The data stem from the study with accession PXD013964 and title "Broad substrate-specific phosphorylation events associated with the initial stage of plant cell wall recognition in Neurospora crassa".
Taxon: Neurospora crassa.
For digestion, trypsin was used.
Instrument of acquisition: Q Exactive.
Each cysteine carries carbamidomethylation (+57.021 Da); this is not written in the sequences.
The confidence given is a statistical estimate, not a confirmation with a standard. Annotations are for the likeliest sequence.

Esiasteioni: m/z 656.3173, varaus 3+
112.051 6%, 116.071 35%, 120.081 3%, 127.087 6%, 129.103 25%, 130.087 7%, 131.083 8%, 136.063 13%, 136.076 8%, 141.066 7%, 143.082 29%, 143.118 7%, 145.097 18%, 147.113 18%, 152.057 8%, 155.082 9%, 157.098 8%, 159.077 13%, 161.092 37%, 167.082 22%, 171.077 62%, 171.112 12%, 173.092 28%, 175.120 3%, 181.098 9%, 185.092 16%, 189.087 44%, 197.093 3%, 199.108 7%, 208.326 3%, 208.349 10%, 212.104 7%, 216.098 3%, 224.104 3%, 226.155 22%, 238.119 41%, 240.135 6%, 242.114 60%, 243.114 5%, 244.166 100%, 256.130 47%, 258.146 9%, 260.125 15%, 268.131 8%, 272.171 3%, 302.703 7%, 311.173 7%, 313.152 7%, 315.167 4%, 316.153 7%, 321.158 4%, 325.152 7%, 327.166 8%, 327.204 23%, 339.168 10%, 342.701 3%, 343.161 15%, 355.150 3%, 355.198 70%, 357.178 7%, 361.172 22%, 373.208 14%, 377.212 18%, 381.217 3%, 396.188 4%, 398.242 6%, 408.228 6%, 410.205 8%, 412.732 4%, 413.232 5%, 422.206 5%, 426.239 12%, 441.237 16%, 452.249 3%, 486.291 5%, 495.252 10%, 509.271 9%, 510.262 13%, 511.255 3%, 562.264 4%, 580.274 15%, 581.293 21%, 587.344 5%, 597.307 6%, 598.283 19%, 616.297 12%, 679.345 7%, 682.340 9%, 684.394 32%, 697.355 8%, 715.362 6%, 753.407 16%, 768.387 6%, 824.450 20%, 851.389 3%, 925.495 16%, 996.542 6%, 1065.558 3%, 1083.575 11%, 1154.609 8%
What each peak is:
129.103,y1-H2O
130.087,y1-NH3
131.083,int SA-CO
141.066,int SA-H2O
143.118,int AV-CO
145.097,int TA-CO
147.113,y1
155.082,int TA-H2O
157.098,int PS-CO
159.077,int SA
161.092,a2
167.082,int PS-H2O
171.077,b2-H2O
171.112,int AV
173.092,int TA
181.098,int TP-H2O
185.092,int PS
189.087,b2
199.108,int TP
226.155,y2-H2O
238.119,int PSA-H2O
240.135,int SAV-H2O
242.114,b3-H2O
244.166,y2
256.130,int PSA
258.146,int SAV
260.125,b3
342.701,y6^2
343.161,b4-H2O
355.198,y3-H2O
357.178,int ATPS
361.172,b4
373.208,y3
377.212,y7-H3PO4^2
412.732,y8-H3PO4^2
441.237,int PTLE
486.291,y4
587.344,y5
598.283,b7-H2O
616.297,b7
684.394,y6
697.355,b8-H2O
715.362,b8
753.407,y7-H3PO4
768.387,b9-H2O
824.450,y8-H3PO4
851.389,y7
925.495,y9-H3PO4
996.542,y10-H3PO4
1083.575,y11-H3PO4
1154.609,y12-H3PO4
Peptide matches:
- STATPSAVASATAS(ph)PTLEPK | 0.99
Modifications: phosphorylation on S14
Precursor mass error: +0.2 ppm
Matched intensity: 72%
Cleavages seen: 12 of 19
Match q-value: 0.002
From protein: Glycogenin (gnn, V5ILS6)
Position in protein: 401-420
Neutral mass: 1965.930 Da
Order taken from the database: S1-T2, P5-A7, A9-A13